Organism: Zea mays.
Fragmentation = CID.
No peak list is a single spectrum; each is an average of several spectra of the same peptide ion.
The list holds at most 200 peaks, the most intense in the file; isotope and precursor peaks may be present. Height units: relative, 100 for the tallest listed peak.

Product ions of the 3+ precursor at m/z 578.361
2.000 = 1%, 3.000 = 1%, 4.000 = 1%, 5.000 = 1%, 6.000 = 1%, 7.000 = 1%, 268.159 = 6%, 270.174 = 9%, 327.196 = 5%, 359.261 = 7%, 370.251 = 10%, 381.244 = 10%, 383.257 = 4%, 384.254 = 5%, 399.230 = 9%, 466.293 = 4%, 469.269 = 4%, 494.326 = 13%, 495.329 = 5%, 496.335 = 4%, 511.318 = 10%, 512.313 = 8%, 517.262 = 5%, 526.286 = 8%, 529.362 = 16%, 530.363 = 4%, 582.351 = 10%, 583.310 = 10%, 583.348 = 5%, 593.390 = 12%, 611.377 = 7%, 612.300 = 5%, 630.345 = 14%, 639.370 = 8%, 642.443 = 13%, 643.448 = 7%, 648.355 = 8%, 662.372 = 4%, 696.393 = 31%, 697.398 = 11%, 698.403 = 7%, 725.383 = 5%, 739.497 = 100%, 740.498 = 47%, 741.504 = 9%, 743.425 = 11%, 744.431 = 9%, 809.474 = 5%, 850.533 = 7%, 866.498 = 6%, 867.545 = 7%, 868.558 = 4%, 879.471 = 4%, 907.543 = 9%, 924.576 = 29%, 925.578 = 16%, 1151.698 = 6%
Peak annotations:
| m/z | ion |
|---|---|
| 359.261 | y3 +LVK |
| 529.362 | y5 +GL |
| 642.443 | y6 +L |
| 739.497 | y7 +P |
| 370.251 | y7^2 |
| 867.545 | y8 +Q |
| 924.576 | y9 +G |
| 1151.698 | y12 +GGI |
| 270.174 | b3 +VAV |
| 383.257 | b4 +L |
| 511.318 | b6 +GA |
| 582.351 | b7 +A |
| 639.370 | b8 +G |
| 696.393 | b9 +G |
| 809.474 | b10 +I |
| 866.498 | b11 +G |
| 850.533 | y8-NH3 |
| 907.543 | y9-NH3 |
| 611.377 | a8 |
| 268.159 | PLG internal |
| 381.244 | PLGL internal |
| 494.326 | PLGLL internal |
| 593.390 | PLGLLV internal |
| 495.329 | PLGLL internal iso1 |
| 496.335 | PLGLL internal iso2 |
| 530.363 | y5 iso1 |
| 583.348 | b7 iso1 |
| 643.448 | y6 iso1 |
| 697.398 | b9 iso1 |
| 698.403 | b9 iso2 |
| 740.498 | y7 iso1 |
| 741.504 | y7 iso2 |
| 868.558 | y8 iso1 |
| 925.578 | y9 iso1 |
Ranking:
* VAVLGAAGGIGQPLGLLVK, confident, 99%
Chemical formula: C80H141N21O21 | Theoretical neutral mass: 1732.0611 Da | Order not fixed by the main ion series: V1-V3, G5-A6, G15-L16, L17-K19